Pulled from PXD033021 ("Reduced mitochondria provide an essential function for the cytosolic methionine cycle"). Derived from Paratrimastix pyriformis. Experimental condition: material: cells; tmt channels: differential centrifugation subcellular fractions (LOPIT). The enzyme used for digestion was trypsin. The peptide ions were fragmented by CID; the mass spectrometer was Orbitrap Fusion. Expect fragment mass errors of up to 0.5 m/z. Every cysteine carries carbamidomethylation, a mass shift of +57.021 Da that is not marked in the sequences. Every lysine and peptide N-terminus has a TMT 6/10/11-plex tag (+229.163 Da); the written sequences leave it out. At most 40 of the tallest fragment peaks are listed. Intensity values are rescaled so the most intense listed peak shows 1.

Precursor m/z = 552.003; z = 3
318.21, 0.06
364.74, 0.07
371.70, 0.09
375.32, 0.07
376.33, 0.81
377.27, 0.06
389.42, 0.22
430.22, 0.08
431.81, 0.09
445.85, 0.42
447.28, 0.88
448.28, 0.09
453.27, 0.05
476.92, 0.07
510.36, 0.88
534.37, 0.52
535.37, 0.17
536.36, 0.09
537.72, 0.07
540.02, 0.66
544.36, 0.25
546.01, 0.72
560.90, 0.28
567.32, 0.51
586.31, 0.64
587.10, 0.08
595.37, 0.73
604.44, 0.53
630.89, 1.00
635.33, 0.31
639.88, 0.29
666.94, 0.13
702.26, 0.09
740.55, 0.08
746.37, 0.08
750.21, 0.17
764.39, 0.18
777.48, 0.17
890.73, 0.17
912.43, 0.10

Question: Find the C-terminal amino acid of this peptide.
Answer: Lysine, K.

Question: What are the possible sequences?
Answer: HSIPLIETSAK (0.99)

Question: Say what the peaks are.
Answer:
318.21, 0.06 y4++
364.74, 0.07 ?
371.70, 0.09 ?
375.32, 0.07 ?
376.33, 0.81 y1
377.27, 0.06 y1 isotope
389.42, 0.22 b5++
430.22, 0.08 ?
431.81, 0.09 ?
445.85, 0.42 b6++
447.28, 0.88 y2
448.28, 0.09 y2 isotope
453.27, 0.05 ?
476.92, 0.07 ?
510.36, 0.88 b7++
534.37, 0.52 y3
535.37, 0.17 y3 isotope
536.36, 0.09 ?
537.72, 0.07 ?
540.02, 0.66 ?
544.36, 0.25 y8++
546.01, 0.72 parent-H2O+++
560.90, 0.28 b8++
567.32, 0.51 b3
586.31, 0.64 ?
587.10, 0.08 ?
595.37, 0.73 b9-H2O++
604.44, 0.53 b9++
630.89, 1.00 b10-H2O++
635.33, 0.31 y4
639.88, 0.29 b10++
666.94, 0.13 ?
702.26, 0.09 ?
740.55, 0.08 ?
746.37, 0.08 y5-H2O
750.21, 0.17 ?
764.39, 0.18 y5
777.48, 0.17 b5
890.73, 0.17 ?
912.43, 0.10 ?

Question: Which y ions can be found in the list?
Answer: y1, y2, y3, y4, y5 and y8.